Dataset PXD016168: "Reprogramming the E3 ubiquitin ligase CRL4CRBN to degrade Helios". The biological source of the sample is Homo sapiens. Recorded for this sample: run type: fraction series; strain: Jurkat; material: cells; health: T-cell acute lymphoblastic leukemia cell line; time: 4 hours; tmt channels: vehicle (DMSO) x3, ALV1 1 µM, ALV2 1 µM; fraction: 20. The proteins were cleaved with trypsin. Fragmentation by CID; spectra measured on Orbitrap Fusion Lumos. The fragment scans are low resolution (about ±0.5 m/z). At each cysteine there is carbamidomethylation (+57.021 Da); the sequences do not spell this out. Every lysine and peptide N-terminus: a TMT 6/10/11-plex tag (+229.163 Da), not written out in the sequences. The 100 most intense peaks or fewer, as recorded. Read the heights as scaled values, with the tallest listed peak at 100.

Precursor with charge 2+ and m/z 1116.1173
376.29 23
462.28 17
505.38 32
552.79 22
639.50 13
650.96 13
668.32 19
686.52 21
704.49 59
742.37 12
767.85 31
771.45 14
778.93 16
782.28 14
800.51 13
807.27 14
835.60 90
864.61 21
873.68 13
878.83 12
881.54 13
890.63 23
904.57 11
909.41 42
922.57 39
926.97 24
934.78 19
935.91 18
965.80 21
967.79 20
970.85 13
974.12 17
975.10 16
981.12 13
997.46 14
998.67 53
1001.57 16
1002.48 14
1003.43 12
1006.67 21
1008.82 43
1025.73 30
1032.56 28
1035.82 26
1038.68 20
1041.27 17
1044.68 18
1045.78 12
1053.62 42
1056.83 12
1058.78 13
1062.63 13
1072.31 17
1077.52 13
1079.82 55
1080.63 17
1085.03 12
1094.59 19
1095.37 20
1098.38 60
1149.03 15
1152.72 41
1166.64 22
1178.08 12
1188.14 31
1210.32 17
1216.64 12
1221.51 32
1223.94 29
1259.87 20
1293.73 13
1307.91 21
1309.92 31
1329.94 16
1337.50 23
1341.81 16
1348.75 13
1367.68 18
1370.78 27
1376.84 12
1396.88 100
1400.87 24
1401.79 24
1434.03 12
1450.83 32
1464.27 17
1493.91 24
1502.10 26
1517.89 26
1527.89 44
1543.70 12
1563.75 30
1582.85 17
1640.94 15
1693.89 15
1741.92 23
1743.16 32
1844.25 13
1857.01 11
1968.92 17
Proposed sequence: PYTLMSMVANLLYEK
Conf.: 0.99
Mods: only the fixed ones
Chemical formula: C97[13C]8H169N19[15N]2O27S2
Calculated monoisotopic mass: 2230.2147 Da
Precursor mass error: +2.4 ppm
Explained intensity: 32%
Bond coverage: 11 of 14
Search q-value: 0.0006
Ions assigned: y_1 = 376.29, a_2 = 462.28, y_2 = 505.38, b_4-18 = 686.52, b_4 = 704.49, b_5 = 835.60, b_6-18 = 904.57, b_6 = 922.57, y_6 = 1008.82, b_7 = 1053.62, y_7 = 1079.82, y_7 13C = 1080.63, b_8 = 1152.72, y_9 = 1309.92, y_10 = 1396.88, b_11 = 1450.83, y_11 = 1527.89, y_12 = 1640.94, y_13 = 1741.92